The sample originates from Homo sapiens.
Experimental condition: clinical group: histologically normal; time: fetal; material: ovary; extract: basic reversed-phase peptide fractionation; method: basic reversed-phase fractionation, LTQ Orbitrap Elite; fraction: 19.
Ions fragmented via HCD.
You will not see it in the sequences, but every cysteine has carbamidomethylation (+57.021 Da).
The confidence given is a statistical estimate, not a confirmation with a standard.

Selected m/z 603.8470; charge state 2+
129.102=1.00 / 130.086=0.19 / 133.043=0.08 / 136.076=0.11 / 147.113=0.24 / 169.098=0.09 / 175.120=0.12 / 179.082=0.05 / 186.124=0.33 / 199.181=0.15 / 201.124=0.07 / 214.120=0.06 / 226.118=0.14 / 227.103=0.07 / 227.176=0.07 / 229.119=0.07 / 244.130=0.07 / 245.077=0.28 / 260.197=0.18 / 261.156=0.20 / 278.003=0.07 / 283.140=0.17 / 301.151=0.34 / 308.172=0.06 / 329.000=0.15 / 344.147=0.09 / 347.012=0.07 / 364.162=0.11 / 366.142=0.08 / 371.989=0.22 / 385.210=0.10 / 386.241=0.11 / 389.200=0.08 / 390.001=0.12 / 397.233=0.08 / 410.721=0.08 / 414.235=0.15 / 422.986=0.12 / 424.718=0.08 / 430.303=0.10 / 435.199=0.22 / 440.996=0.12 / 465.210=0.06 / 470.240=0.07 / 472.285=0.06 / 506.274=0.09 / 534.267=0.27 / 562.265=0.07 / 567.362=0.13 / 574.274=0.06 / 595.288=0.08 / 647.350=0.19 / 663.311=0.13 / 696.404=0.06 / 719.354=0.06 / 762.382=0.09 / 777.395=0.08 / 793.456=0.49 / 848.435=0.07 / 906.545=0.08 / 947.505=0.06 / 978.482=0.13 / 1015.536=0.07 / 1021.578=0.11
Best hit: GKDLPEHAVLK (99%)
Calculated mass: 1205.6768 Da | Precursor mass error: +2.2 ppm | Bonds covered: 9 of 10 | Protein's organism: Homo sapiens | Order not shown by the fragments: G1-K2
Matched peaks: 129.102 -> y1-H2O, 793.456 -> y7, 301.151 -> b3, 186.124 -> b2, 534.267 -> internal PEHAV, 147.113 -> y1, 435.199 -> internal PEHA, 130.086 -> y1-NH3, 647.350 -> internal PEHAVL, 260.197 -> y2, 283.140 -> b3-H2O, 414.235 -> b4, 567.362 -> y5, 1021.578 -> y9, 364.162 -> internal PEH, 386.241 -> a4, 430.303 -> y4, 169.098 -> b2-NH3, 906.545 -> y8, 397.233 -> y7++, 389.200 -> b7++, 424.718 -> b8++, 777.395 -> b7, 848.435 -> b8, 308.172 -> internal HAV, 947.505 -> b9, 696.404 -> y6